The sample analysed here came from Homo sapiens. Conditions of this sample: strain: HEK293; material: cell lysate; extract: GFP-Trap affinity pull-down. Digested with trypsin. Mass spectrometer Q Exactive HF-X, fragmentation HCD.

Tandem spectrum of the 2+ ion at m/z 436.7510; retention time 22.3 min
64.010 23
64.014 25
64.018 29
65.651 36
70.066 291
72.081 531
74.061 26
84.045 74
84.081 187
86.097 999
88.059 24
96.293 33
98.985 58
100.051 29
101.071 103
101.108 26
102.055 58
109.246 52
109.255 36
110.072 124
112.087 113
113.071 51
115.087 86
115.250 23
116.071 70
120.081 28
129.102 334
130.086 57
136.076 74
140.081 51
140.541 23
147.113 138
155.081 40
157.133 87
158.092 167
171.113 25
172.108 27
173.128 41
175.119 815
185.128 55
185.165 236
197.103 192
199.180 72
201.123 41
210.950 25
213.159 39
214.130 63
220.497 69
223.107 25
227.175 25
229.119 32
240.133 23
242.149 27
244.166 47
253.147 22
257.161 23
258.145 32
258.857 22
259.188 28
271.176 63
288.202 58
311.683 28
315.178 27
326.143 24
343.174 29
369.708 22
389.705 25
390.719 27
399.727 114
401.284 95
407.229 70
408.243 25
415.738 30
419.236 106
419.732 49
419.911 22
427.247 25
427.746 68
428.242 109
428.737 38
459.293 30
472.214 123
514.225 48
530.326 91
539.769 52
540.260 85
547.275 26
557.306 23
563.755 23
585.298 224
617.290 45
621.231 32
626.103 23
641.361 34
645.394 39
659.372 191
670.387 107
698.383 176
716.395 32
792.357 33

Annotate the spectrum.
175.12 = y1, 288.20 = y2, 401.28 = y3, 530.33 = y4, 659.37 = y5, 408.24 = y6++, 214.13 = b2, 343.17 = b3, 472.21 = b4, 585.30 = b5, 698.38 = b6, 158.09 = y1-NH3, 271.18 = y2-NH3, 641.36 = y5-H2O, 399.73 = y6-NH3++, 197.10 = b2-NH3, 326.14 = b3-NH3, 315.18 = a3, 557.31 = a5, 670.39 = a6, 427.75 = precursor-H2O++, 428.24 = precursor-NH3++, 199.18 = int(LL-CO), 227.18 = int(LL), 84.05 = imm E-H2O, 86.10 = imm L/I, 102.06 = imm E, 112.09 = imm R-NH3

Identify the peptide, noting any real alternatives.
GREELLR
Assignment confidence: very strong